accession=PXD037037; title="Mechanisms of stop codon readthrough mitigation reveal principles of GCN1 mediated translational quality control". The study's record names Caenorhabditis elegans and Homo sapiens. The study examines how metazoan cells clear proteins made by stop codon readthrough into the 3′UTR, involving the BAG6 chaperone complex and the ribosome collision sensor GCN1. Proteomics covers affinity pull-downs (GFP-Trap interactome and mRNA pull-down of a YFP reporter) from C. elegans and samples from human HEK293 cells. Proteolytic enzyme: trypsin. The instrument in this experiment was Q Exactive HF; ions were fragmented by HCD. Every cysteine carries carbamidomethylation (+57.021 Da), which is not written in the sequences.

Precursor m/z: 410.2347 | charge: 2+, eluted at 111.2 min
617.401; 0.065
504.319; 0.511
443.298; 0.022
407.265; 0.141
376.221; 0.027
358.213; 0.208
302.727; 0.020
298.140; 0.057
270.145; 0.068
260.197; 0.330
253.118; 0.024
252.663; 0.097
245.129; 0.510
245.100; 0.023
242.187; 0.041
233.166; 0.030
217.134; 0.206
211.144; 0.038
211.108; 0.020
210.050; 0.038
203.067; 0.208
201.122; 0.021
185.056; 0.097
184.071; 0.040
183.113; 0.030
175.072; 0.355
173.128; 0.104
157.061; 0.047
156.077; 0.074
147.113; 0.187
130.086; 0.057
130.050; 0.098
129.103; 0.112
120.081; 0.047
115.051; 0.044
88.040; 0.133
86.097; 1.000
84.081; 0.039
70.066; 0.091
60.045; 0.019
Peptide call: DSLPFLK
Certainty: 99%
Mods: none
Chemical formula: C39H62N8O11
Calculated monoisotopic mass: 818.4538 Da
Share of listed intensity explained: 89%
Organism: Caenorhabditis elegans
Fragment assignments: immonium L/I at 86.097 | y4 at 504.319 | int(PF) at 245.129 | a2 at 175.072 | y2 at 260.197 | b2 at 203.067 | int(LPF) at 358.213 | int(PF-CO) at 217.134 | y1 at 147.113 | y3 at 407.265 | a1 at 88.040 | y1-H2O at 129.103 | int(SL-CO) at 173.128 | y4^2+ at 252.663 | b2-H2O at 185.056 | immonium P at 70.066 | y5 at 617.401 | y1-NH3 at 130.086 | b3-H2O at 298.140 | immonium F at 120.081 | y2-H2O at 242.187 | immonium K-NH3 at 84.081 | int(LP) at 211.144 | int(SL-H2O) at 183.113 | int(SL) at 201.122 | immonium S at 60.045